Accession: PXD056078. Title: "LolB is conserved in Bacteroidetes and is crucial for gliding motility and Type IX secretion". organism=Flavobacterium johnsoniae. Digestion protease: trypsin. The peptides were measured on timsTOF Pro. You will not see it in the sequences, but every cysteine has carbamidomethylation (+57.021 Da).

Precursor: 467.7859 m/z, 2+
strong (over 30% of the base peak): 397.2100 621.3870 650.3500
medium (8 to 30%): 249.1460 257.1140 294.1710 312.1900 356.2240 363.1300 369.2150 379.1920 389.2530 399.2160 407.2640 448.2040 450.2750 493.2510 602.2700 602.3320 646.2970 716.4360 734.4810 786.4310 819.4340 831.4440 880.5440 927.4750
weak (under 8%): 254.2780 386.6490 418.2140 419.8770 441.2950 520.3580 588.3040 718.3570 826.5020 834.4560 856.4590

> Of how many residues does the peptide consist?
Length: 8 residues.

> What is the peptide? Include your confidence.
EALTLIFK - 98%

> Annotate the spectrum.
y3 407.2640, y4 520.3580, y5 621.3870, y6 734.4810, y3-H2O 389.2530, b4-H2O 397.2100

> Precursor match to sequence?
theoretical_mz=467.7840; error=+4.0 ppm.

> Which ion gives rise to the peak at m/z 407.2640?
At m/z 407.2640: y3, corresponding to the last 3 residues (IFK), charge 1+.